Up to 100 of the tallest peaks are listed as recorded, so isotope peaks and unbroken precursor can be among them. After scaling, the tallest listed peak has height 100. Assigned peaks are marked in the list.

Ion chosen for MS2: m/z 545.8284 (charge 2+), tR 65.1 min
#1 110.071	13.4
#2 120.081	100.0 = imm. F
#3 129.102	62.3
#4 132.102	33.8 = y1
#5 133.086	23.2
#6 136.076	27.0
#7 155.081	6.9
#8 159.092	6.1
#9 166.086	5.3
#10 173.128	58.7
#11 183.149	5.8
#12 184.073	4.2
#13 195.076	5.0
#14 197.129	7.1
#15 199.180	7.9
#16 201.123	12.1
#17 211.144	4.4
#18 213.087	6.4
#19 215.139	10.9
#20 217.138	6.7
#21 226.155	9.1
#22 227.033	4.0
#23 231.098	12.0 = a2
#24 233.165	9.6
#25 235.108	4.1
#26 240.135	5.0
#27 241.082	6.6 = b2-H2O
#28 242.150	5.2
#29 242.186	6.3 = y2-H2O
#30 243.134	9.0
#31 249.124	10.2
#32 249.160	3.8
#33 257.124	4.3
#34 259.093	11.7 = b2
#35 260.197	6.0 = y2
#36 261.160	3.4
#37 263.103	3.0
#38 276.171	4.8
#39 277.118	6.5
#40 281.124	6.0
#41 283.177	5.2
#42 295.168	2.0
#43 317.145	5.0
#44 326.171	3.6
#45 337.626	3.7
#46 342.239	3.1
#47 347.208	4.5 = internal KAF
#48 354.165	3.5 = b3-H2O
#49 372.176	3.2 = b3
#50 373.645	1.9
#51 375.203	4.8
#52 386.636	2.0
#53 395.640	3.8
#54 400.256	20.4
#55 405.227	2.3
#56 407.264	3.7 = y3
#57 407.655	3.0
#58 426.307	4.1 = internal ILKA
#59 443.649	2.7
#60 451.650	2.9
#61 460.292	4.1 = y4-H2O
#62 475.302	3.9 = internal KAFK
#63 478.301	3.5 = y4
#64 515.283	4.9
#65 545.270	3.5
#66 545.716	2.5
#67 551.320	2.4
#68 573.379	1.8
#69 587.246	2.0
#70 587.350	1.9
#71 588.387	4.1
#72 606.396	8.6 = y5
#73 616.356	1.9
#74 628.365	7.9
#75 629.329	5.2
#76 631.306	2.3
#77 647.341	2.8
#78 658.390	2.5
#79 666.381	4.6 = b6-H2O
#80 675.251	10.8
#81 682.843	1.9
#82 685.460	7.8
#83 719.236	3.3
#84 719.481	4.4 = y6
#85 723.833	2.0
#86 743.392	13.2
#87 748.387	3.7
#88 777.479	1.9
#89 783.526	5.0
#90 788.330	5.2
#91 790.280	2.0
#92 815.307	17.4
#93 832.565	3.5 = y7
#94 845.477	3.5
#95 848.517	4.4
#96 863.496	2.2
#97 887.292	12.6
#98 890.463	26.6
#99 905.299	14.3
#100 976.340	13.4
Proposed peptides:
* EEILKAFKL 0.99
Elemental formula: C52H87N11O14
Theoretical neutral mass: 1089.6434 Da
Precursor mass error: -1.1 ppm
Share of listed intensity explained: 27%
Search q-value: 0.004
Neutral mass: 1089.642 Da
Order taken from the database: none

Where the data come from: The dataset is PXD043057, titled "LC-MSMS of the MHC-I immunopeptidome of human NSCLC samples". This sample is of Homo sapiens origin. Conditions of this sample: material: lung tumor tissue; clinical group: non-small cell lung carcinoma; extract: MHC class I immunoprecipitation (W6/32), eluted peptides. Digestion protocol: none (no protease). Mass spectrometer used: orbitrap.